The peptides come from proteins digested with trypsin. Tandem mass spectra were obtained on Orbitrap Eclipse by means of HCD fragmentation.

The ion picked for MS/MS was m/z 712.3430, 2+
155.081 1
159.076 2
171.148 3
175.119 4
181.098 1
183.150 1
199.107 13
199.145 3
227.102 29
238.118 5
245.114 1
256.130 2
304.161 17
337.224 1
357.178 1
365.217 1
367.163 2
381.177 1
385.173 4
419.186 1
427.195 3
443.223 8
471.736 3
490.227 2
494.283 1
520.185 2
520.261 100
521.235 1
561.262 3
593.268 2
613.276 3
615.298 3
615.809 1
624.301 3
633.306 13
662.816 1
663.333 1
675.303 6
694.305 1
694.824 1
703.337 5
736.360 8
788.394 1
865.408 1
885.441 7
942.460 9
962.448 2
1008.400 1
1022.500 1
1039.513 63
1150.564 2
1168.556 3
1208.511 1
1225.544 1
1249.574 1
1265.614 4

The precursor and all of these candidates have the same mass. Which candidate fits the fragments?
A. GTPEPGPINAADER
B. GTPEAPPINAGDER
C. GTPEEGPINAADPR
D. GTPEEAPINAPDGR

GTPEPGPINAADER (A).

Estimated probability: 99%
Interpreted peaks: 155.081 (int(PG)); 159.076 (b2); 175.119 (y1); 181.098 (int(TP-H2O)); 199.107 (int(TP)); 227.102 (int(PE)); 238.118 (b3-H2O); 256.130 (b3); 304.161 (y2); 357.178 (a4); 365.217 (int(PGPI)); 367.163 (b4-H2O); 381.177 (int(PEPG)); 385.173 (b4); 419.186 (y3); 443.223 (y8 2+); 471.736 (y9 2+); 490.227 (y4); 520.261 (y10 2+); 521.235 (b6-H2O); 561.262 (y5); 624.301 (y12-H2O 2+); 633.306 (y12 2+); 675.303 (y6); 703.337 (p-H2O 2+); 788.394 (y7); 885.441 (y8); 942.460 (y9); 1022.500 (y10-NH3); 1039.513 (y10); 1150.564 (y11-H2O); 1168.556 (y11); 1249.574 (b13); 1265.614 (y12)